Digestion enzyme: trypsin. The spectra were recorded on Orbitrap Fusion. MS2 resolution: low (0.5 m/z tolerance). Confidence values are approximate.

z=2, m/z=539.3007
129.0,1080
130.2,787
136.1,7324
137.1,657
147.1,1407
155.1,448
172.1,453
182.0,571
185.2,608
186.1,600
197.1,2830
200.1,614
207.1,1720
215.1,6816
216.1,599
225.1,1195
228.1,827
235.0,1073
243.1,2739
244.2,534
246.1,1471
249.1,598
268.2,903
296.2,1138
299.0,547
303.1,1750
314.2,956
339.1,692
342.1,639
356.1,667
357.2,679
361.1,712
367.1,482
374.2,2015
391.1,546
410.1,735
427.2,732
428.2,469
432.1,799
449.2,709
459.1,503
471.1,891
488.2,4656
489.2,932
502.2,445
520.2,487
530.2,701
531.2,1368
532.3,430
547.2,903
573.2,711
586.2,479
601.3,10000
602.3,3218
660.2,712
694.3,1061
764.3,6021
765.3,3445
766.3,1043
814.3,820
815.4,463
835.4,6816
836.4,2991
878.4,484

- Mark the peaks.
  601.3 y6, 136.1 immonium Y, 215.1 a2, 835.4 y8, 764.3 y7, 488.2 y5, 765.3 y7 13C, 602.3 y6 13C, 836.4 y8 13C, 243.1 b2, 374.2 y4, 303.1 y3, 246.1 y2, 147.1 y1, 531.2 p-NH3++, 225.1 b2-H2O, 296.2 b3-H2O, 129.0 y1-H2O, 314.2 b3, 489.2 y5 13C, 471.1 y5-NH3, 228.1 y2-H2O, 814.3 b8-H2O, 449.2 a4, 530.2 p-H2O++, 357.2 y4-NH3, 356.1 y4-H2O, 459.1 b4-H2O

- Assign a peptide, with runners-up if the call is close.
  ELAYLNAGVK
Estimated probability: 99%

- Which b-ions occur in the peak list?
  b2 and b3.